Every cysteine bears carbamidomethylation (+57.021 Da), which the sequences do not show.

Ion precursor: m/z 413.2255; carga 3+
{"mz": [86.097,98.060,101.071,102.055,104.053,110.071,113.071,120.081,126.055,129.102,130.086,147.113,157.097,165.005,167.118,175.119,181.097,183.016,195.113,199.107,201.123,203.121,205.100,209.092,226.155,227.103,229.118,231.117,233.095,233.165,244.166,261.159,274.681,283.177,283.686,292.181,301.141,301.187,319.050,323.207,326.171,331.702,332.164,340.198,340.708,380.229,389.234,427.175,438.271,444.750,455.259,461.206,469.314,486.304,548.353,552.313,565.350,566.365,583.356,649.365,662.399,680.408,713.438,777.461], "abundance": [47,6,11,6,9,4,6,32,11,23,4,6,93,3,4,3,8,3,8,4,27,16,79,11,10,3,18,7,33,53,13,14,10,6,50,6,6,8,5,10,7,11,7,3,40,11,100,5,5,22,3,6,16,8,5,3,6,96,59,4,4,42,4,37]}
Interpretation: TMVEPPPGKGPK
Confidence: secure
Elemental formula: C55H92N14O16S
Calculated mass: 1236.6536 Da
Precursor error: +0.8 ppm
From protein: Echinoderm microtubule-associated protein-like 4 (Eml4, Q3UMY5)
Residues: 496-507
Observed mass: 1236.655 Da
Fragment matches:
y1+: 147.113
y2+: 244.166
y3+: 301.187
y5+: 486.304
y6+: 583.356
y6++: 292.181
y7+: 680.408
y7++: 340.708
y8+: 777.461
y8++: 389.234
b2+: 233.095
b3+: 332.164
b4+: 461.206
y1-H2O+: 129.102
y1-NH3+: 130.086
y2-H2O+: 226.155
y3-H2O+: 283.177
y9-H2O++: 444.750
a2+: 205.100
PP-CO internal: 167.118
PP internal: 195.113
EP-CO internal: 199.107
VE-CO internal: 201.123
MV-CO internal: 203.121
EP-H2O internal: 209.092
EP internal: 227.103
VE internal: 229.118
MV internal: 231.117
VEP internal: 326.171
PGKG internal: 340.198
PPGK internal: 380.229
imm E: 102.055
imm M: 104.053

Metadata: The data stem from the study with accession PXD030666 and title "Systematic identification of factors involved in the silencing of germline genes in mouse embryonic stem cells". This one is from Mus musculus. Experimental condition: material: embryonic stem cells; genotype: Usp7 knockout; treatment: anti-USP7 immunoprecipitation; extract: USP7 immunoprecipitate. Cleavage enzyme: trypsin. Spectra from Q Exactive Plus.